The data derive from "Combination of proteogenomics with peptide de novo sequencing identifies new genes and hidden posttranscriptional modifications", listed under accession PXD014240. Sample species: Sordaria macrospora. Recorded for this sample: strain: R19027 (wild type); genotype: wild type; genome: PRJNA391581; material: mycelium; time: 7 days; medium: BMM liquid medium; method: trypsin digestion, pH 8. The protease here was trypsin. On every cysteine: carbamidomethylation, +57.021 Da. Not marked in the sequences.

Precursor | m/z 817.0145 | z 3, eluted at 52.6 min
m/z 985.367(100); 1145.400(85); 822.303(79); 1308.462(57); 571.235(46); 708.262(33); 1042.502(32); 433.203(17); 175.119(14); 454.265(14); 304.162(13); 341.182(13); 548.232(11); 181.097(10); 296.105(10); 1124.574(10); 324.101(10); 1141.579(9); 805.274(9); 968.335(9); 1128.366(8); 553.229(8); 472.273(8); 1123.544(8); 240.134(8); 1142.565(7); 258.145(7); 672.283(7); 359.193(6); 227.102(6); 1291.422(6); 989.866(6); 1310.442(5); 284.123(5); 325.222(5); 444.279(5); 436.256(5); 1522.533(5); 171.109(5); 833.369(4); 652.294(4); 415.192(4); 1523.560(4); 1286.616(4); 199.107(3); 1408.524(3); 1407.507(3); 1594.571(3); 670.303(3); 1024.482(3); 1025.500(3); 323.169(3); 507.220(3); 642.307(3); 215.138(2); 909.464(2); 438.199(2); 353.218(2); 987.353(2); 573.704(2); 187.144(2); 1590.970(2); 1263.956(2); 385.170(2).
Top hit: LGSITPEGTADVYCYNCDEER
P(correct): 98%
Chemical formula: C101H153N27O40S2
Cleavages seen: 12 of 20
Organism: Sordaria macrospora
Precursor neutral mass: 2448.022 Da
Stretches of unproven order: L1-S3, I4-T5, P6-D11
Ion assignments:
ion	m/z
y1	175.119
y2	304.162
y3	433.203
y4	548.232
y5	708.262
y6	822.303
y7	985.367
y8	1145.400
y9	1308.462
b3	258.145
b5	472.273
b11	1042.502
b12	1141.579
y3-H2O	415.192
y6-NH3	805.274
y7-NH3	968.335
y8-NH3	1128.366
y9-NH3	1291.422
b3-H2O	240.134
b4-H2O	353.218
b5-H2O	454.265
b10-H2O	909.464
b11-H2O	1024.482
b13-H2O	1286.616
a5	444.279
internal TP-H2O	181.097
internal IT-CO	187.144
internal TP	199.107
internal IT	215.138
internal PE	227.102
internal PEG	284.123
internal YC-CO	296.105
internal YC	324.101
internal GSIT	359.193
internal TPEG	385.170
internal PEGTAD	571.235